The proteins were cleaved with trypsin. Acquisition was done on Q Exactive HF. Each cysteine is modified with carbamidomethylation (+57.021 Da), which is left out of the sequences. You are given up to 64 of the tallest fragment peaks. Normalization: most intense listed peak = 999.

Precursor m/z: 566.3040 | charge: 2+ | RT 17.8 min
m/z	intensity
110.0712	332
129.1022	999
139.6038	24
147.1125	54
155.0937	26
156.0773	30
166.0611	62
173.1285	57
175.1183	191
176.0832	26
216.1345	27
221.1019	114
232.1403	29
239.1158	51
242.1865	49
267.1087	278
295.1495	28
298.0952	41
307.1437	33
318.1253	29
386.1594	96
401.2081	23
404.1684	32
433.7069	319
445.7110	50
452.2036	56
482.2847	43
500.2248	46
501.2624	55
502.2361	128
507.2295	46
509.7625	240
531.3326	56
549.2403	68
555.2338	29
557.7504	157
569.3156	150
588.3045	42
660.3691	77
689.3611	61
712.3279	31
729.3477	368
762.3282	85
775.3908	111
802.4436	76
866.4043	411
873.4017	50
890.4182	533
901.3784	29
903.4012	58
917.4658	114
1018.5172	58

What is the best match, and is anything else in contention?
1. IKDDEIRDK (0.99)

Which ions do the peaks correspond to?
129.1022	y1-18
147.1125	y1
242.1865	b2
401.2081	y3-17
445.7110	y7(2+)
509.7625	y8(2+)
531.3326	y4
660.3691	y5
775.3908	y6
873.4017	y7-17
890.4182	y7
1018.5172	y8

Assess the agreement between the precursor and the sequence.
Theory gives m/z 566.3039; the error is then +0.3 ppm.

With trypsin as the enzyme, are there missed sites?
After K2 and R7; 2 in total.